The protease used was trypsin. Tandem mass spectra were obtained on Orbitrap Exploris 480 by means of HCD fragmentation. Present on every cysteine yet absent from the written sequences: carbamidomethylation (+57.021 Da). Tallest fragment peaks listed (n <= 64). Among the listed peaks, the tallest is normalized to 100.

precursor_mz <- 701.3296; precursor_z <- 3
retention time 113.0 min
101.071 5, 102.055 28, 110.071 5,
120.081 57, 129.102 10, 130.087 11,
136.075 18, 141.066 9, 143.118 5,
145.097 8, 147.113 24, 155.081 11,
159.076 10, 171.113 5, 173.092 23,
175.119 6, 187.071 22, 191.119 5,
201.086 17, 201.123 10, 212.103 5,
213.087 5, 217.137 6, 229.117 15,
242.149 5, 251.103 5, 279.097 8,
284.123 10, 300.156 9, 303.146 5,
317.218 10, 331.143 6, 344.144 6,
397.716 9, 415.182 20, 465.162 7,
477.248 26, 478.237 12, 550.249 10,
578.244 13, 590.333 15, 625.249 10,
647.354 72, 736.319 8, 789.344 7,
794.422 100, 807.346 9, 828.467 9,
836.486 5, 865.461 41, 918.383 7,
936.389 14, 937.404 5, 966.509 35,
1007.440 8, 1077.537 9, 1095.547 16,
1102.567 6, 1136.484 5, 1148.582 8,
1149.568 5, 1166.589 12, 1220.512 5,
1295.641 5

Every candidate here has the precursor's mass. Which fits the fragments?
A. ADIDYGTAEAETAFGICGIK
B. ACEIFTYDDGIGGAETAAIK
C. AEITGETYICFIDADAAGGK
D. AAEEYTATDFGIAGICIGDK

It is A, ADIDYGTAEAETAFGICGIK.

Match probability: 99%
Fragment matches: y7 at 794.422; y6 at 647.354; Imm-F at 120.081; y8 at 865.461; y9 at 966.509; Imm-E at 102.055; y4 at 477.248; y1 at 147.113; internal TA at 173.092; b2 at 187.071; b4 at 415.182; Imm-Y at 136.075; internal AE at 201.086; y10 at 1095.547; y5 at 590.333; internal DI at 229.117; b9 at 936.389; b5 at 578.244; y11 at 1166.589; internal TA-H2O at 155.081; y1-NH3 at 130.087; internal DI-CO at 201.123; a5 at 550.249; y3 at 317.218; y1-H2O at 129.102; a2 at 159.076; b3 at 300.156; b8 at 807.346; y7^2 at 397.716; y10-H2O at 1077.537; y11-H2O at 1148.582; b7 at 736.319; internal TA-CO at 145.097; internal DY at 279.097; b10 at 1007.440; b8-H2O at 789.344; b9-H2O at 918.383; internal DID at 344.144; internal GIC at 331.143; internal DY-CO at 251.103; b11 at 1136.484; y12 at 1295.641; internal GI at 171.113; internal GI-CO at 143.118; y11-NH3 at 1149.568